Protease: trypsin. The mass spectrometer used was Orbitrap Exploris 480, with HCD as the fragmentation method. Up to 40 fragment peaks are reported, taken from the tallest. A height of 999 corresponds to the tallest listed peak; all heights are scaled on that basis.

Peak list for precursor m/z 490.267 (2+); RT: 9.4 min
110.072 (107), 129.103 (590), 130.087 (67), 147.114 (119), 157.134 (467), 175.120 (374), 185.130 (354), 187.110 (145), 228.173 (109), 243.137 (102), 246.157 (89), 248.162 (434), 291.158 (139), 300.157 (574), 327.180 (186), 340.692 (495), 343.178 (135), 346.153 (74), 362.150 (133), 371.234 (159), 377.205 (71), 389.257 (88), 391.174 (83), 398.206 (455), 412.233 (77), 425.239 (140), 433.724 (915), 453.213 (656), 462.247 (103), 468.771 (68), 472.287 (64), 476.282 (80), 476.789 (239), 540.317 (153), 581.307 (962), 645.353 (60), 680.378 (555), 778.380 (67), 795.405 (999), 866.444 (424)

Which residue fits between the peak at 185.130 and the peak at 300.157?
The spacing comes out at 115.027. That corresponds to aspartate (D), residue mass 115.027.

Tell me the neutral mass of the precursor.
The calculation (m/z − 1.00728) × 2 returns 978.519 Da.

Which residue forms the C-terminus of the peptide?
R = arginine.

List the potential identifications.
LADVKYDR - 0.99

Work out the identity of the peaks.
  175.12 y1
  453.21 y3
  581.31 y4
  291.16 y4^2+
  680.38 y5
  340.69 y5^2+
  795.41 y6
  398.21 y6^2+
  866.44 y7
  433.72 y7^2+
  185.13 b2
  300.16 b3
  778.38 y6-NH3
  157.13 a2
  228.17 int(VK)

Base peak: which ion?
The ion at m/z 795.405 is y6, corresponding to the last 6 residues (DVKYDR), charge 1+.

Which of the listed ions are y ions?
y1, y3, y4, y5, y6 and y7.

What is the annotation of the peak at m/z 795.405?
That's y6 at m/z 795.405, in other words the last 6 residues (DVKYDR), charge 1+.

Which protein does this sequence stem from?
4-hydroxybenzoate polyprenyltransferase (C3Y92_17945, A0A4P6HP22, Solidesulfovibrio carbinolicus), residues 58 to 65.